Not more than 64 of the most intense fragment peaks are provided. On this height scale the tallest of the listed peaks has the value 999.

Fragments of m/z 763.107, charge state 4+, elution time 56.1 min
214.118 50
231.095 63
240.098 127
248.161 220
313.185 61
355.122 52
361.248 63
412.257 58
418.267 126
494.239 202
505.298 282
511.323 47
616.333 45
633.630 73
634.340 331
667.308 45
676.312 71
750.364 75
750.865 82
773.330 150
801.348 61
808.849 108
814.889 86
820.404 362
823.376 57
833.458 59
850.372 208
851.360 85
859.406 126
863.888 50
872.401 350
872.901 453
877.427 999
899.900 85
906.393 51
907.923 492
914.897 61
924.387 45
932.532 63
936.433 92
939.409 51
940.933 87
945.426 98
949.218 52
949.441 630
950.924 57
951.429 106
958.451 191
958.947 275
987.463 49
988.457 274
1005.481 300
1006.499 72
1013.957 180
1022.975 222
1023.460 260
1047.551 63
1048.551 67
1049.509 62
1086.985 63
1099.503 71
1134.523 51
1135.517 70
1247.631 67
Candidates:
* VVVNVNHAVDAEHDEDATEQGGEESGLTK (very strong)
Modifications: none | Elemental formula: C125H197N37O52 | Monoisotopic mass: 3048.3908 Da | Explained intensity: 76% | Precursor neutral mass: 3048.399 Da | Residues the ladder does not order: V1-N4, N6-A8, A11-E12, H13-D14, G22-E23, T28-K29
Fragment assignments: 248.16 -> y2; 361.25 -> y3; 418.27 -> y4; 505.30 -> y5; 634.34 -> y6; 820.40 -> y8; 877.43 -> y9; 1005.48 -> y10; 1134.52 -> y11; 412.26 -> b4; 511.32 -> b5; 833.46 -> b8; 932.53 -> b9; 1047.55 -> b10; 1247.63 -> b12; 750.36 -> b14^2; 814.89 -> b15^2; 872.40 -> b16^2; 907.92 -> b17^2; 958.45 -> b18^2; 1022.98 -> b19^2; 1086.99 -> b20^2; 616.33 -> y6-18; 859.41 -> y9-18; 987.46 -> y10-18; 988.46 -> y10-17; 494.24 -> y10-18^2; 863.89 -> b16-17^2; 949.44 -> b18-18^2; 1013.96 -> b19-18^2; 1135.52 -> b22-17^2; 214.12 -> int VN; 231.10 -> int TE; 313.19 -> int VVN; 750.87 -> b14^2 iso1; 872.90 -> b16^2 iso1; 958.95 -> b18^2 iso1; 1048.55 -> b10 iso1

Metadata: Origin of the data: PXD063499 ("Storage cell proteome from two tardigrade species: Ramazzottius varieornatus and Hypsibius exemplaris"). The study's record names Ramazzottius varieornatus and Hypsibius exemplaris. The sample: material: storage cells; treatment: starved 48 h. The proteins underwent trypsin digestion. Fragmentation: HCD; instrument: Orbitrap Exploris 480.